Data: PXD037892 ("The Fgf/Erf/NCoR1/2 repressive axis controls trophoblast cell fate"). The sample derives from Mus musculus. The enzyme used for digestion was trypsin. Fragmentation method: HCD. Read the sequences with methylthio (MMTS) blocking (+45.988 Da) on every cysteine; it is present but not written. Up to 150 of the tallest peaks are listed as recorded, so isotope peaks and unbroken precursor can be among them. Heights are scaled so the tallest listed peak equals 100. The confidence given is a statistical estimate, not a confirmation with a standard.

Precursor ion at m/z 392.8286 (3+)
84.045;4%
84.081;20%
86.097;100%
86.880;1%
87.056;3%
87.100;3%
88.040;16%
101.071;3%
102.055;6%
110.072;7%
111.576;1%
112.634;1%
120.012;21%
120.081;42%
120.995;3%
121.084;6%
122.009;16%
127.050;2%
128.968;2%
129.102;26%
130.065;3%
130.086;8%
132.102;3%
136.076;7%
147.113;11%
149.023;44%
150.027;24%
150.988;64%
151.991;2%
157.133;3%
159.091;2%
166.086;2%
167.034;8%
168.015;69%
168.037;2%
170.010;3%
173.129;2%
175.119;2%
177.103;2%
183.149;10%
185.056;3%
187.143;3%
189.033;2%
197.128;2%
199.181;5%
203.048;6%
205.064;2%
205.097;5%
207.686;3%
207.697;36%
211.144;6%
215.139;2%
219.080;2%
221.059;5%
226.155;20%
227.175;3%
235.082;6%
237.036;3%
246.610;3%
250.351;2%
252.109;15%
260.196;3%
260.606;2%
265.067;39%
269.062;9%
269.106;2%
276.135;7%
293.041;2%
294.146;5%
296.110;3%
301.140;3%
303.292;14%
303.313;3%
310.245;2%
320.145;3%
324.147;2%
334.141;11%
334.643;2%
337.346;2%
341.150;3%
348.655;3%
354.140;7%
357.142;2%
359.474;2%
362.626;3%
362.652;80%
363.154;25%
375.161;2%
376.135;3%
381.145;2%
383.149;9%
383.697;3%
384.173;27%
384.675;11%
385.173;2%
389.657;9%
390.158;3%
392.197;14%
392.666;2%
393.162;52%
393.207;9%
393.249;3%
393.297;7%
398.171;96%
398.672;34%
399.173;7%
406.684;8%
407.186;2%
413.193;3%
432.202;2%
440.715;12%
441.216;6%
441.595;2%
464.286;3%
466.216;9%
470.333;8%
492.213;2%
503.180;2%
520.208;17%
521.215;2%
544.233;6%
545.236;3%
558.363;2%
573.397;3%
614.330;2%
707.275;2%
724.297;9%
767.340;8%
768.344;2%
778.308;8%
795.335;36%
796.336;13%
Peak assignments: y1 +C (168.015) | y2 +T (269.062) | b2 +NH (252.109) | b3 +M (383.149) | b4 +H (520.208) | b4²⁺ (260.606) | b5²⁺ +F (334.141) | b6 +G (724.297) | b6²⁺ (362.652) | b7 +A (795.335) | b7²⁺ (398.171) | b2-NH3 (235.082) | b4-NH3 (503.180) | b6-NH3 (707.275) | b6-NH3²⁺ (354.140) | b7-NH3 (778.308) | b7-NH3²⁺ (389.657) | a1 (87.056) | a4 (492.213) | a7 (767.340) | int(FG-CO) (177.103) | int(IT-CO) (187.143) | int(IT-H2O) (197.128) | int(FG) (205.097) | int(IT) (215.139) | int(HM) (269.106) | int(FGA) (276.135) | int(HFGA) (413.193) | L/I immonium (86.097) | H immonium (110.072) | F immonium (120.081) | L/I immonium+i (87.100) | F immonium+i (121.084) | b5²⁺+i (334.643) | b6²⁺+i (363.154) | b7-NH3²⁺+i (390.158) | b7²⁺+i (398.672) | b7²⁺+2i (399.173) | b4+i (521.215) | a7+i (768.344) | b7+i (796.336)
Best candidate: NHMHFGAITC
Conf.: high, 99%
Modifications: only the fixed ones; Calculated mass: 1175.4674 Da; Intensity explained: 48%; Bonds covered: 8 of 9